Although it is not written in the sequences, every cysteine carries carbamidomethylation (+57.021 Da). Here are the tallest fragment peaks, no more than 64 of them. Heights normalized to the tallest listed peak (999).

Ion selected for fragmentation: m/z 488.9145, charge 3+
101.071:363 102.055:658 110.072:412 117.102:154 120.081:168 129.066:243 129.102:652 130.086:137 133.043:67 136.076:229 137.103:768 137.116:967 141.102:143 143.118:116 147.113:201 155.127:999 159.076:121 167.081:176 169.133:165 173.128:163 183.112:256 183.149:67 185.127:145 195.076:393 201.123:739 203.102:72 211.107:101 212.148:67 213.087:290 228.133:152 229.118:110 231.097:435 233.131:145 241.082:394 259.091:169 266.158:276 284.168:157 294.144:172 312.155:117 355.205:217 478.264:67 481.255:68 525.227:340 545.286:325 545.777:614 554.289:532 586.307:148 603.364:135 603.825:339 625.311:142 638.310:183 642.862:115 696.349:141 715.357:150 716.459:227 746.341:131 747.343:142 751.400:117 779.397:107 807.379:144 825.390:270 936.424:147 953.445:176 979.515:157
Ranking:
  EEVQSLR[Label:13C(6)15N(4)]EEAEK[Label:13C(6)15N(2)] | 0.99
Mods: a heavy SILAC label on R7 and a heavy SILAC label on K12
Elemental formula: C47[13C]12H99N11[15N]6O25
Calculated mass: 1463.7223 Da
Precursor error: -0.4 ppm
Intensity explained: 42%
Source protein: Nuclear mitotic apparatus protein 1 (NUMA1, Q14980)
Organism: Homo sapiens
Residues whose order the peaks leave open: S5-L6, R7-E9
Ions assigned: 101.071: immonium Q, 102.055: a1, 137.116: y1-H2O, 155.127: y1, 231.097: a2, 241.082: b2-H2O, 259.091: b2, 266.158: y2-H2O, 284.168: y2, 355.205: y3, 481.255: y8-H2O++, 545.286: y9-H2O++, 545.777: y9-NH3++, 554.289: y9++, 603.825: y10++, 779.397: y6, 979.515: y8

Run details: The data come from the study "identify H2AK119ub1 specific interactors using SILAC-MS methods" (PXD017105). The sample comes from Homo sapiens. The sample: strain: HEK293T; material: nuclear extract pull-down; extract: mononucleosome pull-down, in-gel digest; bait: H2AK119ub1 mononucleosome and unmodified H2A mononucleosome mixed. The peptides come from proteins digested with trypsin. Run on Q Exactive, fragmented with HCD.